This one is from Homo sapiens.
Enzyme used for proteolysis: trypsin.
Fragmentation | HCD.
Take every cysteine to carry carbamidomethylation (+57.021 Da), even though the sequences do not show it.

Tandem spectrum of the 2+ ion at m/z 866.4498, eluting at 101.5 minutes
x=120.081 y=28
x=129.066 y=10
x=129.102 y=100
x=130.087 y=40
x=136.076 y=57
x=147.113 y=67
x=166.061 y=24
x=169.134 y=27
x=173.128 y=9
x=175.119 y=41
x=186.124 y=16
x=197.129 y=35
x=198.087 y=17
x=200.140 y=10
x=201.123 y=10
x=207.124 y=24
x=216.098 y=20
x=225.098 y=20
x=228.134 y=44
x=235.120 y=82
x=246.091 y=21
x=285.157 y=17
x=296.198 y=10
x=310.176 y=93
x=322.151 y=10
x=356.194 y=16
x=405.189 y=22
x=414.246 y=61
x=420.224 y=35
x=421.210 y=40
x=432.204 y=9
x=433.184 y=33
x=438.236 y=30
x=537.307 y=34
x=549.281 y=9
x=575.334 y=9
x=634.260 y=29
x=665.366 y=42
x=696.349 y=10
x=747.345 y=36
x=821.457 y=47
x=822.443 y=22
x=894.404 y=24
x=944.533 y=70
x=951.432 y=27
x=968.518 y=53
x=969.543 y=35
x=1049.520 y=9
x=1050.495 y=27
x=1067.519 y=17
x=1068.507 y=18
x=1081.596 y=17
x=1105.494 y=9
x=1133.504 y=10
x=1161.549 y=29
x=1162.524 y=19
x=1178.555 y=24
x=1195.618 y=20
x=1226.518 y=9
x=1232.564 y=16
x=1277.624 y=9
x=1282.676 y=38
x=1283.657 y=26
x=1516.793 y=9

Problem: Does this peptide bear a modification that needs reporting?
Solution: No modifications to list.

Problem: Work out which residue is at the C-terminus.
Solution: Lysine (K).

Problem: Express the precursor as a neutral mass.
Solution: (m/z − 1.00728) × 2 = 1730.885 Da.

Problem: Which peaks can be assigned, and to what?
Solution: y1 (147.113), y2 (310.176), y3 (438.236), y4 (537.307), y5 (665.366), y7 (821.457), y8 (968.518), y9 (1081.596), y11 (1282.676), y13 (1516.793), b2 (216.098), b10 (1067.519), y1-H2O (129.102), y1-NH3 (130.087), y3-H2O (420.224), y3-NH3 (421.210), b2-H2O (198.087), b4-H2O (432.204), b4-NH3 (433.184), b6-NH3 (634.260), b7-NH3 (747.345), b8-NH3 (894.404), b9-NH3 (951.432), b10-H2O (1049.520), b10-NH3 (1050.495), b11-NH3 (1178.555), b12-NH3 (1277.624), a3 (285.157), internal-NL-CO (200.140), internal-PH-CO (207.124), internal-HS (225.098), internal-NL (228.134), internal-PH (235.120), internal-SPH (322.151), internal-QVQ (356.194), internal-PHSNL (549.281), internal-PHSNLF (696.349), immonium F (120.081), immonium Y (136.076)

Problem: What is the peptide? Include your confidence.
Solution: QSPHSNLFGVQVQYK (confidence 99%)

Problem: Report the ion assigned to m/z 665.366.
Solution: Ion y5 is the peak at m/z 665.366: the last 5 residues (QVQYK), charge 1+.